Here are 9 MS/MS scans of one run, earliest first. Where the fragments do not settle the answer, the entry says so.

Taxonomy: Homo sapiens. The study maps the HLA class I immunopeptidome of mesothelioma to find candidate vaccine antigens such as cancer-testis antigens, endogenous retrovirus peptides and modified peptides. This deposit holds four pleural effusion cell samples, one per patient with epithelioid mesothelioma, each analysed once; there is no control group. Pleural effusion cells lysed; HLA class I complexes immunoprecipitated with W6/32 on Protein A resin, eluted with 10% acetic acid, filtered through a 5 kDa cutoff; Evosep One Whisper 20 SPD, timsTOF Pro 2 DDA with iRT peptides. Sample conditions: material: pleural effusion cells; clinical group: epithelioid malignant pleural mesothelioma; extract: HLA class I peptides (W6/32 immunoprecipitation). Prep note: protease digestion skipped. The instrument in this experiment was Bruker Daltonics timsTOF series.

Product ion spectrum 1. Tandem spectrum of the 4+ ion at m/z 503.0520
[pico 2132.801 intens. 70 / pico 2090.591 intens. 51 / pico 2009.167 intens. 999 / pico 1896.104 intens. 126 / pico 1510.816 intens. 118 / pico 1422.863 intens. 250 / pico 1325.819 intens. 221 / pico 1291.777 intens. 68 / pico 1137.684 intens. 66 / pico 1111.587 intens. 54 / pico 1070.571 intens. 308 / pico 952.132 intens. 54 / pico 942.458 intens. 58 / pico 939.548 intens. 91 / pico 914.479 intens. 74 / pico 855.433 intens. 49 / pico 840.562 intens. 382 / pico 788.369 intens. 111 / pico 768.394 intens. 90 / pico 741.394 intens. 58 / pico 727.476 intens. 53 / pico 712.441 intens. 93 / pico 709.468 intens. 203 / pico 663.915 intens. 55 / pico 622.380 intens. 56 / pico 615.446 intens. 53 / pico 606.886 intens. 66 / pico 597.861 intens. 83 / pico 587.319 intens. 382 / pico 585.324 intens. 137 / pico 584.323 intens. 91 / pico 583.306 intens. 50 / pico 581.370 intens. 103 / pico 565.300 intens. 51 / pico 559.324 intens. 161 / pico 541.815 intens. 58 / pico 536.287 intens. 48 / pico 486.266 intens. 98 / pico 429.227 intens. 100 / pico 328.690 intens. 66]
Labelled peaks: 615.446: y5 | 840.562: y7 +PQ | 1325.819: y13 | 1422.863: y14 +P | 622.380: y18^3 | 587.319: b6 | 741.394: b8 +PG | 855.433: b10 +GG | 942.458: b11 +S | 1070.571: b12 +K | 585.324: b13^2 +V | 939.548: b19^2 | 559.324: a6 | 914.479: a11 | 2009.167: parent | 581.370: int(PQKKV) | 709.468: int(PQKKVK)
Peptide: SGKRSAPGGGSKVPQKKVKL (near certain)
Mods: none | Matched intensity: 68% | Observed mass: 2008.179 Da | Order not shown by the fragments: S1-G2, K3-A6, P14-Q15, K16-K19

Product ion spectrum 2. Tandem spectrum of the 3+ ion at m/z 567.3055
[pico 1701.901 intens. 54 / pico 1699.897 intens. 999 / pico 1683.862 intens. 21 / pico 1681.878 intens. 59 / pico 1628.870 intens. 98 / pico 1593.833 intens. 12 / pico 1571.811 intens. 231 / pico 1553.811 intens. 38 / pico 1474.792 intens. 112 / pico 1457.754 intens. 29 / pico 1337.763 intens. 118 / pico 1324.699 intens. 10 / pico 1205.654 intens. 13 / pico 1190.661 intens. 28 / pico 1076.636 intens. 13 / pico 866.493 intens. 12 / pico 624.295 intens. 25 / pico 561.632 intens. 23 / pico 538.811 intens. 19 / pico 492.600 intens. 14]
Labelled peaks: 866.493: y8 | 1076.636: y10 +PL | 538.811: y10^2 | 1190.661: y11 +N | 1337.763: y12 +F | 1474.792: y13 +H | 1571.811: y14 +P | 1628.870: y15 +G | 624.295: b6 | 1205.654: b11 | 1553.811: b15 | 1457.754: y13-NH3 | 1324.699: b12-H2O | 561.632: parent-NH3^3 | 1699.897: parent
Peptide: AGPHFNPLSRKHGGPK (near certain)
Mods: none | Matched intensity: 92% | Observed mass: 1698.895 Da | Order not shown by the fragments: P7-L8, S9-K11, H12-P15

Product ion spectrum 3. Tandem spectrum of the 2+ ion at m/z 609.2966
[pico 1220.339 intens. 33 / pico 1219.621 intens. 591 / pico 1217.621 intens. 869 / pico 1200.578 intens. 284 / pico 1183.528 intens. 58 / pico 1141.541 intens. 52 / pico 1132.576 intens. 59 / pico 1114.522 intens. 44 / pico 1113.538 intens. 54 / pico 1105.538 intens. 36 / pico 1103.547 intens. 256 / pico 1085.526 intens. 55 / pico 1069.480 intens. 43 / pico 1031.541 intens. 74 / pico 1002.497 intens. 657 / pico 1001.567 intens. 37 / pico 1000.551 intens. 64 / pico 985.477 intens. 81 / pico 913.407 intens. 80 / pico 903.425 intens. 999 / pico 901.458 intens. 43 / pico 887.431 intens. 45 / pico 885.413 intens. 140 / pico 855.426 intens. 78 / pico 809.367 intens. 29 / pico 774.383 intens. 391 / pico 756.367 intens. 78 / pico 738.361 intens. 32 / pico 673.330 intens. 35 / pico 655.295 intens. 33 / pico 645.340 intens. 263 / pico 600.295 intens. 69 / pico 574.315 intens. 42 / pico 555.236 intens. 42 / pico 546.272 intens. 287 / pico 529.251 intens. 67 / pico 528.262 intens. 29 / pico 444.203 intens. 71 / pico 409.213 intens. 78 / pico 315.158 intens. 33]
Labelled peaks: 409.213: y3 +SRF | 546.272: y4 +H | 645.340: y5 +V | 774.383: y6 +E | 903.425: y7 +E | 1002.497: y8 +V | 1103.547: y9 +T | 315.158: b3 +NTV | 444.203: b4 +E | 809.367: b7 +EVH | 528.262: y4-H2O | 529.251: y4-NH3 | 756.367: y6-H2O | 885.413: y7-H2O | 985.477: y8-NH3 | 1085.526: y9-H2O | 555.236: b5-H2O | 655.295: b6-NH3 | 600.295: parent-H2O^2
Peptide: NTVEEVHSRF (near certain)
Mods: none | Matched intensity: 58% | Observed mass: 1216.579 Da | Order not shown by the fragments: S8-F10

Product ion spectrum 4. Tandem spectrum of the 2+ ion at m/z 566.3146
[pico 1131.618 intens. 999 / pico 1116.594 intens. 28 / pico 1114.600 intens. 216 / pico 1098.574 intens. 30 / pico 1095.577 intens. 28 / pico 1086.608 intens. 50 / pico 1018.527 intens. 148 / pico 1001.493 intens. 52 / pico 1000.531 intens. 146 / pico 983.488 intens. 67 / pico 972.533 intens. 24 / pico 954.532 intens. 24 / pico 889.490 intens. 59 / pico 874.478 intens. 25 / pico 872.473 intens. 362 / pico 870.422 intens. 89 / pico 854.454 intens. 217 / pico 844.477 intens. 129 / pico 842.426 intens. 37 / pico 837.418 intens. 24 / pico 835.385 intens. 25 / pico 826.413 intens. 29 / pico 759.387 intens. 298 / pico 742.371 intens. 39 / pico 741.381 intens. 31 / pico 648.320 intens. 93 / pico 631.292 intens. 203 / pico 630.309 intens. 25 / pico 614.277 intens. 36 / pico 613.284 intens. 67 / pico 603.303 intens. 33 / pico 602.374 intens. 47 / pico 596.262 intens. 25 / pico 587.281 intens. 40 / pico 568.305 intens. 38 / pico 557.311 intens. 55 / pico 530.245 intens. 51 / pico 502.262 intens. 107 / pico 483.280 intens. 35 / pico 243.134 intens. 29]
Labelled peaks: 602.374: y5 | 530.245: b4 | 631.292: b5 +T | 759.387: b6 +K | 872.473: b7 +L | 1000.531: b8 +Q | 243.134: y2-NH3 | 613.284: b5-H2O | 614.277: b5-NH3 | 741.381: b6-H2O | 742.371: b6-NH3 | 854.454: b7-H2O | 983.488: b8-NH3 | 603.303: a5 | 844.477: a7 | 972.533: a8 | 557.311: parent-H2O^2 | 1131.618: parent
Peptide: QRNMTKLQL (near certain)
Mods: none | Matched intensity: 70% | Observed mass: 1130.615 Da | Order not shown by the fragments: Q1-M4

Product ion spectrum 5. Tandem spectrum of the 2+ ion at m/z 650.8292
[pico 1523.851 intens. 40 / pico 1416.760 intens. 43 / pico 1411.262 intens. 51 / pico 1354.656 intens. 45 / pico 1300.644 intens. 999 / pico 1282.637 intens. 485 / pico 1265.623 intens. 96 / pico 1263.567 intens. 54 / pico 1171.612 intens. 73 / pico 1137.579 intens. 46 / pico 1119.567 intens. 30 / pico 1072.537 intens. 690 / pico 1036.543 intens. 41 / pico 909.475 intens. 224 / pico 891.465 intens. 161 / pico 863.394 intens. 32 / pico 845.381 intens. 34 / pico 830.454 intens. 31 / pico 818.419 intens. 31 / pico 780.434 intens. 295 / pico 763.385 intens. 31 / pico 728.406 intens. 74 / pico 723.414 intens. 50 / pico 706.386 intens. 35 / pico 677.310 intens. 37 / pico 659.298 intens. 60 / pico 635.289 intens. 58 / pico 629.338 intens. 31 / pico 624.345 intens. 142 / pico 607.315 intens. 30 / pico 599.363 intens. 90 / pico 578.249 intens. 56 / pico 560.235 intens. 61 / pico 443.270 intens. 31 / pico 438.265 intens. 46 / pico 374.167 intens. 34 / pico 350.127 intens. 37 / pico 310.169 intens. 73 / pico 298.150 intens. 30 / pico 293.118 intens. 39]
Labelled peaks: 310.169: y2 +KY | 438.265: y3 +K | 624.345: y4 +W | 723.414: y5 +V | 780.434: y6 +G | 909.475: y7 +E | 1072.537: y8 +Y | 1171.612: y9 +V | 578.249: b5 | 677.310: b6 +V | 863.394: b7 +W | 1119.567: b9 +KK | 607.315: y4-NH3 | 706.386: y5-NH3 | 891.465: y7-H2O | 374.167: b3-H2O | 560.235: b5-H2O | 659.298: b6-H2O | 845.381: b7-H2O | 1300.644: parent | 350.127: int(YEG) | 443.270: int(WKK)
Peptide: EVYEGVWKKY (near certain)
Mods: none | Matched intensity: 71% | Observed mass: 1299.644 Da | Order not shown by the fragments: none

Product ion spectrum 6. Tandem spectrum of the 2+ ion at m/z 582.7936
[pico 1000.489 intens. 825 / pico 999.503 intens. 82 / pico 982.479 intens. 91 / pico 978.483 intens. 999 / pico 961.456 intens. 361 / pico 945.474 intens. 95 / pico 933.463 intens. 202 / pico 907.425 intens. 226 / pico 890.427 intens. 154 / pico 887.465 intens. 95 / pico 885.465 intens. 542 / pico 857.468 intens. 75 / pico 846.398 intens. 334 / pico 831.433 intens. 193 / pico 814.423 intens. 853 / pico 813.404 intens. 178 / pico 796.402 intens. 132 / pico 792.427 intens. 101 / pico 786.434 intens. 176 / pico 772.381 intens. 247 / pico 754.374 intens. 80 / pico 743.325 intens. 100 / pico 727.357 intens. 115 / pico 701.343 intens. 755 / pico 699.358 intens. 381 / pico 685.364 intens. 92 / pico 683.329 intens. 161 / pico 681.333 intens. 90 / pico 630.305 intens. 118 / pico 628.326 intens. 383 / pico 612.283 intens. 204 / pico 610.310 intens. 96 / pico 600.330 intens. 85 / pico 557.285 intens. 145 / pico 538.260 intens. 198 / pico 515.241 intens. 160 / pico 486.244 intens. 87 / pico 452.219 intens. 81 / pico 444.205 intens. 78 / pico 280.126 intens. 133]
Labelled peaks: 280.126: y2 +NF | 792.427: y7 | 978.483: y9 +AD | 630.305: b6 | 701.343: b7 +A | 814.423: b8 +I | 885.465: b9 +A | 999.503: b10 +N | 890.427: y8-NH3 | 961.456: y9-NH3 | 683.329: b7-H2O | 796.402: b8-H2O | 982.479: b10-NH3 | 786.434: a8 | 857.468: a9 | 444.205: int(ADKE)
Peptide: SVADKEAIANF (near certain)
Mods: none | Matched intensity: 51% | Observed mass: 1163.573 Da | Order not shown by the fragments: S1-V2, A3-D4, K5-E6

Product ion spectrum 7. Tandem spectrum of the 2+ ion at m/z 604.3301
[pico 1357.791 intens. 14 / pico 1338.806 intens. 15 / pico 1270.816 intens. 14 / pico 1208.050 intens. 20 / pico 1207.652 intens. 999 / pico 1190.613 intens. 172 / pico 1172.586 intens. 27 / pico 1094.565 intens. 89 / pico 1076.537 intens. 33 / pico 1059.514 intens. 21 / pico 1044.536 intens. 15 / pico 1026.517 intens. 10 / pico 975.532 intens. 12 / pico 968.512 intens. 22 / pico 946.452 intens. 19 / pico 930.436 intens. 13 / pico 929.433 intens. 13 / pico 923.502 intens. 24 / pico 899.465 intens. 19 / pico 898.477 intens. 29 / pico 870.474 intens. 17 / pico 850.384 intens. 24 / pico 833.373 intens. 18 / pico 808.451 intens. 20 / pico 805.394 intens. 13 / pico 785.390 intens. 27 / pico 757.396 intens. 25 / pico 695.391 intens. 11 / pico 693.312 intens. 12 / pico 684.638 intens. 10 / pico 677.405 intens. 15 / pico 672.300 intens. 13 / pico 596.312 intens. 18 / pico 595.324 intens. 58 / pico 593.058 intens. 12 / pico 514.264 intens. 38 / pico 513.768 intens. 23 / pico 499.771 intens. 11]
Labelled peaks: 808.451: y6 | 923.502: y7 +D | 850.384: b6 | 1076.537: b8 +IL | 833.373: b6-NH3 | 946.452: b7-NH3 | 1059.514: b8-NH3 | 595.324: parent-H2O^2 | 1207.652: parent
Peptide: QRDMYRILL (very likely)
Mods: none | Matched intensity: 63% | Observed mass: 1206.646 Da | Order not shown by the fragments: Q1-R2, M4-R6

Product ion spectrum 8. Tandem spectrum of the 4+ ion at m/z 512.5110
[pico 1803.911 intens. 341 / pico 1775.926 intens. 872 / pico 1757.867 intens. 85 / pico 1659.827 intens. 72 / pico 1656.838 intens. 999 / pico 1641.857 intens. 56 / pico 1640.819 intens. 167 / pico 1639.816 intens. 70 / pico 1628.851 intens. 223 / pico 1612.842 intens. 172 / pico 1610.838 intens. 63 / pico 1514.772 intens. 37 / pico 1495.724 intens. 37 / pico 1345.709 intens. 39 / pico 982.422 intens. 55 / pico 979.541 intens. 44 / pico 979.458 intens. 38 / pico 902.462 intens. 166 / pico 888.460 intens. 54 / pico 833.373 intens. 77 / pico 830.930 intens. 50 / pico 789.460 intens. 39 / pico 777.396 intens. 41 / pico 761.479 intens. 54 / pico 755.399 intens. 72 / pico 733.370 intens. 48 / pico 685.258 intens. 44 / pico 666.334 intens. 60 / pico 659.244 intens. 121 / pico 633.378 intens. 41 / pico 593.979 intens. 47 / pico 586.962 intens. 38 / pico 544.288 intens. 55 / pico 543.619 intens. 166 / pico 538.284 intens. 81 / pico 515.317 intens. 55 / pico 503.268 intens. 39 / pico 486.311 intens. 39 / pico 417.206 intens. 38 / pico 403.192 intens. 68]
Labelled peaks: 666.334: b5 | 755.399: b12^2 | 1656.838: b13 +F | 1803.911: b14 +F | 902.462: b14^2 | 1639.816: b13-NH3 | 1628.851: a13 | 1775.926: a14 | 503.268: int(SMRK)
Peptide: YSMRKMSMKIRPFFPQ (likely)
Observed mass: 2046.015 Da

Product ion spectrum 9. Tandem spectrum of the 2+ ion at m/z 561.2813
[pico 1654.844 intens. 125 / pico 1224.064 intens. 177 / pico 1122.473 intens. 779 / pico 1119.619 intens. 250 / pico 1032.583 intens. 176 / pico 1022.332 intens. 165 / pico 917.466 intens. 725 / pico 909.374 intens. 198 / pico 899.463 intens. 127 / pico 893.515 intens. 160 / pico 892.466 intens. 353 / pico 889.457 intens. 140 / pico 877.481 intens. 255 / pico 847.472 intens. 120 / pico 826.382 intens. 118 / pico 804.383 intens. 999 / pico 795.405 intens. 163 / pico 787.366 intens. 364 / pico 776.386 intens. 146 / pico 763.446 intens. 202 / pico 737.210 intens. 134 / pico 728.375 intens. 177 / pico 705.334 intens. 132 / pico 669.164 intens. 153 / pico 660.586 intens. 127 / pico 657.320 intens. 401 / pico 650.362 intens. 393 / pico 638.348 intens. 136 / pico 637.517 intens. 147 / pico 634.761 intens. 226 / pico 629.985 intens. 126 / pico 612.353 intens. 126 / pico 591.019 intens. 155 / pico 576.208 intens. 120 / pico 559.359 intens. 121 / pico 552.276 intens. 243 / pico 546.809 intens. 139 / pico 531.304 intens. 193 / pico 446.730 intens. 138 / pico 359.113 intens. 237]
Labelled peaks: 650.362: y5 | 763.446: y6 +I | 877.481: y7 +N | 359.113: b3 +DEN | 657.320: b6 +IKG | 804.383: b7 +F | 917.466: b8 +I | 899.463: b8-H2O | 776.386: a7 | 552.276: parent-H2O^2
Peptide: DENIKGFIW (near certain)
Mods: none | Matched intensity: 40% | Observed mass: 1120.548 Da | Order not shown by the fragments: D1-E2, K5-G6